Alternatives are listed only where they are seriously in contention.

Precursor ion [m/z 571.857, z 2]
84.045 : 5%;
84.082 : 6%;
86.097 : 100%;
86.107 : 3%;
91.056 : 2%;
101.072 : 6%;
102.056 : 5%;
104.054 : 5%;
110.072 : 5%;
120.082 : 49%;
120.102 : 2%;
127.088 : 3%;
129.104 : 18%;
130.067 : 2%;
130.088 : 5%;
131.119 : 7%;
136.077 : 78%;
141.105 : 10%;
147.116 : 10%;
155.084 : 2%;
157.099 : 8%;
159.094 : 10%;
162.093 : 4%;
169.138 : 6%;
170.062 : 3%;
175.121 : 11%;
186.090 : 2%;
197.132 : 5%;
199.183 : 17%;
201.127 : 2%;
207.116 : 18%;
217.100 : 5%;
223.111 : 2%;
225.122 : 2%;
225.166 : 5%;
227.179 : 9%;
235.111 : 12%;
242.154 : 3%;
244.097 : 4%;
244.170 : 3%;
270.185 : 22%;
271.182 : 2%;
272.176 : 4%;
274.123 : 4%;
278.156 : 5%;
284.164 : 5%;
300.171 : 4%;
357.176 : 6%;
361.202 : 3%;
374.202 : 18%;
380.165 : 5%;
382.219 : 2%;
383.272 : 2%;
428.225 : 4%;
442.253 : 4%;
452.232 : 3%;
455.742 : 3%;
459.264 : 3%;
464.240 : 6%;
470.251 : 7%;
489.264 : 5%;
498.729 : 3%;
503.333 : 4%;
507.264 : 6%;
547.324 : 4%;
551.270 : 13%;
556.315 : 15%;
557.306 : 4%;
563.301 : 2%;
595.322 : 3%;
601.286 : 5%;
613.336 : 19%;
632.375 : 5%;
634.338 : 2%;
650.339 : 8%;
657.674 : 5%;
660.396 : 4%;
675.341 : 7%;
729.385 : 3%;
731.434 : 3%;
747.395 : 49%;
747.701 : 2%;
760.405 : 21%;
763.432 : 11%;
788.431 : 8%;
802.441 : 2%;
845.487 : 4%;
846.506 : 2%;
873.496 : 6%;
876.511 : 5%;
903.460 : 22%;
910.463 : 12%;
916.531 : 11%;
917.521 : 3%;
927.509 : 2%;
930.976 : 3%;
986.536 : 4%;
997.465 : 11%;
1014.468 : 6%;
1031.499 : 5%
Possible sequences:
- LLANALTSALR	uncertain
Peak annotations: 175.121: y(1), 547.324: y(5), 660.396: y(6), 731.434: y(7), 845.487: y(8), 916.531: y(9), 227.179: b(2), 271.182: y(2)-17, 199.183: a(2), 86.097: imm(L/I)

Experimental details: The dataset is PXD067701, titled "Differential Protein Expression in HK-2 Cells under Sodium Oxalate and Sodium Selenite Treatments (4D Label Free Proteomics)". The analysed material came from Homo sapiens. Human proximal tubular HK-2 cells were exposed to sodium oxalate (with sodium selenite also studied) to investigate oxalate-induced injury and ferroptosis by label-free proteomics. These runs hold untreated HK-2 cells and sodium oxalate-treated cells, three replicates each. Sample details: strain: HK-2; material: cells. enzyme=trypsin. Acquired on Q Exactive with HCD.